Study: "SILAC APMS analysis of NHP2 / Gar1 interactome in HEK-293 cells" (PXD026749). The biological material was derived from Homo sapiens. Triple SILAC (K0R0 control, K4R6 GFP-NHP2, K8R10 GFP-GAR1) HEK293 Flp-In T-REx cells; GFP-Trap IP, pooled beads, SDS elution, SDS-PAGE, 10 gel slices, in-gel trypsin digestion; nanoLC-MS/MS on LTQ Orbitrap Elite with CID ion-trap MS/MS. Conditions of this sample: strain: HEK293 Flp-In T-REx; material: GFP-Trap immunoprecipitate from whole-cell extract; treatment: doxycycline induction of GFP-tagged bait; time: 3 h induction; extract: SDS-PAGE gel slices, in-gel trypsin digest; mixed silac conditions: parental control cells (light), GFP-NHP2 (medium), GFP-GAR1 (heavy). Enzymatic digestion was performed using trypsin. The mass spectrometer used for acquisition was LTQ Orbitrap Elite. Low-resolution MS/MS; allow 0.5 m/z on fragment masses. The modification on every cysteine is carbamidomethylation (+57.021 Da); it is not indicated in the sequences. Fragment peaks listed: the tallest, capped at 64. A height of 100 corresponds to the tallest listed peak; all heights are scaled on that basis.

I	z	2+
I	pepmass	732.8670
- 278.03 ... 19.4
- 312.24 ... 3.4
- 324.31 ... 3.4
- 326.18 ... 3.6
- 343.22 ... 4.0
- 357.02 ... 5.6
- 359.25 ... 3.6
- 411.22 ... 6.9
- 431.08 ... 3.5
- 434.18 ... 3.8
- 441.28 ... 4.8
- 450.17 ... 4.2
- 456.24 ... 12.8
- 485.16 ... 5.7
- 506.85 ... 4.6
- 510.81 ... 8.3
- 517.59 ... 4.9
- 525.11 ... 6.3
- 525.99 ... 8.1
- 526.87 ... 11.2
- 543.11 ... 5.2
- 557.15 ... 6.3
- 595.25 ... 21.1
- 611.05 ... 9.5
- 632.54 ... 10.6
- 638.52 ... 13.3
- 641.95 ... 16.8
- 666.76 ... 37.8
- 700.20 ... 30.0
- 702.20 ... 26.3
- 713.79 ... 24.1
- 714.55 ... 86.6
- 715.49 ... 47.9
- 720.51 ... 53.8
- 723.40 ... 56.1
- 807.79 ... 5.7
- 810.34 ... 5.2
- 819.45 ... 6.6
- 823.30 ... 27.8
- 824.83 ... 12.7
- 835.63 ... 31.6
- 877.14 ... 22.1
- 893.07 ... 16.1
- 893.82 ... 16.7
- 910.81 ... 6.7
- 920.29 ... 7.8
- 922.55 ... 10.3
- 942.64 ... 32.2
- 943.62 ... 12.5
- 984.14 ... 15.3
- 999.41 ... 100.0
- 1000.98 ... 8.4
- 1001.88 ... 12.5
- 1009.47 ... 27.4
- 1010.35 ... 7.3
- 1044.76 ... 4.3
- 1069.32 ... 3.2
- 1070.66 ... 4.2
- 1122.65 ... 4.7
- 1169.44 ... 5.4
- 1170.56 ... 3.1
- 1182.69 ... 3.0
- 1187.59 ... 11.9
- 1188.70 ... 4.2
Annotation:
* 278.03 = y2
* 595.25 = y5
* 823.30 = y7
* 922.55 = y8
* 1009.47 = y9
* 1122.65 = y10
* 343.22 = b3
* 456.24 = b4
* 543.11 = b5
* 1187.59 = b11
* 326.18 = b3-NH3
* 1169.44 = b11-H2O
* 723.40 = precursor-H2O^2
* 1010.35 = y9 13C
* 1188.70 = b11 13C
Proposed peptide: VNEISVEVDSDPR(+6) (high, 99%)
Chemical formula: C54[13C]6H99N17O25 | Monoisotopic mass: 1463.7199 Da | Error: -0.3 ppm | Bond coverage: 6 of 12 | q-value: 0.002 | Protein's organism: Homo sapiens | Neutral mass: 1463.719 Da | Order taken from the database: V1-E3, E7-V8, D9-D11, P12-R13